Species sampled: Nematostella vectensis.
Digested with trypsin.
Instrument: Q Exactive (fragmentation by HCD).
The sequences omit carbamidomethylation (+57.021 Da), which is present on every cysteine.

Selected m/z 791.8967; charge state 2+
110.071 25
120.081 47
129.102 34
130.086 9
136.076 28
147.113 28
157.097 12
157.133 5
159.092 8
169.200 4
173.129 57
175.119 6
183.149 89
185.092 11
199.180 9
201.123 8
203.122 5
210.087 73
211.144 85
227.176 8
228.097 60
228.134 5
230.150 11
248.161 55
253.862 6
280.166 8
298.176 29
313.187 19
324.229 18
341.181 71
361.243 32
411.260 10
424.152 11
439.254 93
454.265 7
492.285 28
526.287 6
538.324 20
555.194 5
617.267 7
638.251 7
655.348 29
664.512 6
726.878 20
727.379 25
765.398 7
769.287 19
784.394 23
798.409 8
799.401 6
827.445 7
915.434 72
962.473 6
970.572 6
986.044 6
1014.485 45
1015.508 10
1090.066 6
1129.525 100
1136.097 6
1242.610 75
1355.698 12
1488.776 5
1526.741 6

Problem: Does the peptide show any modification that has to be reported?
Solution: Yes, the following: carbamylation on the N-terminus.

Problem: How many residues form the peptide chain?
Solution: 13 residues in total.

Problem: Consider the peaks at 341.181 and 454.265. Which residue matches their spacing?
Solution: They sit 113.084 apart, and that matches leucine or isoleucine (L/I) (residue mass 113.084).

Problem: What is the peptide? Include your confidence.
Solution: [Carbamyl]-SPLLDVMEYMITK (prob. 90%)

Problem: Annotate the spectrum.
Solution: 147.113 -> y1 | 248.161 -> y2 | 361.243 -> y3 | 492.285 -> y4 | 655.348 -> y5 | 784.394 -> y6 | 915.434 -> y7 | 1129.525 -> y9 | 1242.610 -> y10 | 1355.698 -> y11 | 726.878 -> y12^2+ | 228.097 -> b2 | 341.181 -> b3 | 454.265 -> b4 | 799.401 -> b7 | 129.102 -> y1-H2O | 130.086 -> y1-NH3 | 230.150 -> y2-H2O | 210.087 -> b2-H2O | 313.187 -> a3 | 183.149 -> int(PL-CO) | 199.180 -> int(LL-CO) | 211.144 -> int(PL) | 227.176 -> int(LL) | 324.229 -> int(PLL) | 424.152 -> int(MEY) | 439.254 -> int(PLLD) | 538.324 -> int(PLLDV) | 555.194 -> int(MEYM) | 136.076 -> imm(Y) | 727.379 -> y12^2+ 13C

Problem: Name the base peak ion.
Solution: The ion at m/z 1129.525 is y9, corresponding to the last 9 residues (DVMEYMITK), charge 1+.

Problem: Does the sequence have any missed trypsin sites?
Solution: No, none.

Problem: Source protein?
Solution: Uncharacterized protein (NEMVEDRAFT_v1g236748, A7RYG0), residues 626 to 638.